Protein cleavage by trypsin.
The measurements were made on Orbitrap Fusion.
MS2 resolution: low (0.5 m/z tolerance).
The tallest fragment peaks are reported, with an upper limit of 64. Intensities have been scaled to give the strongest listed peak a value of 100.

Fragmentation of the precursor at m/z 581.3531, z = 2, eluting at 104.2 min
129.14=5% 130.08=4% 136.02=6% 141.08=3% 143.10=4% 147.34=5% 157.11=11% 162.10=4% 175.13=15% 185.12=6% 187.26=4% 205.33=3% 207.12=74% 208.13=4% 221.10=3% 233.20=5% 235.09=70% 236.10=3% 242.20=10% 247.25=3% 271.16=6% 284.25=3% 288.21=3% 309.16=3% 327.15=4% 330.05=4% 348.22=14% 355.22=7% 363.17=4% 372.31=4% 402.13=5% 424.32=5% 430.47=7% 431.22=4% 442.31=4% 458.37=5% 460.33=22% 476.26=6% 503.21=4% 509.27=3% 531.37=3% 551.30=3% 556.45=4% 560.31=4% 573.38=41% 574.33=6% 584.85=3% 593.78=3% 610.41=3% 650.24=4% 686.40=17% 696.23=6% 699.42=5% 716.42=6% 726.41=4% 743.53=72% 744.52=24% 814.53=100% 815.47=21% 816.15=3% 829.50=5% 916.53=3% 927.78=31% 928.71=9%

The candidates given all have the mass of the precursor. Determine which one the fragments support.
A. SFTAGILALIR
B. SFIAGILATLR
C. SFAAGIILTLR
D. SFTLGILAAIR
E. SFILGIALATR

SFIAGILATLR, candidate B.

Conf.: 0.99
Fragment matches: 814.53: y8; 207.12: a2; 743.53: y7; 235.09: b2; 573.38: y5; 927.78: y9; 744.52: y7 iso1; 460.33: y4; 815.47: y8 iso1; 686.40: y6; 175.13: y1; 348.22: b3; 157.11: y1-H2O; 928.71: y9 iso1; 476.26: b5; 574.33: y5 iso1; 271.16: y2-NH3; 442.31: y4-H2O; 726.41: y7-NH3; 556.45: y5-NH3; 288.21: y2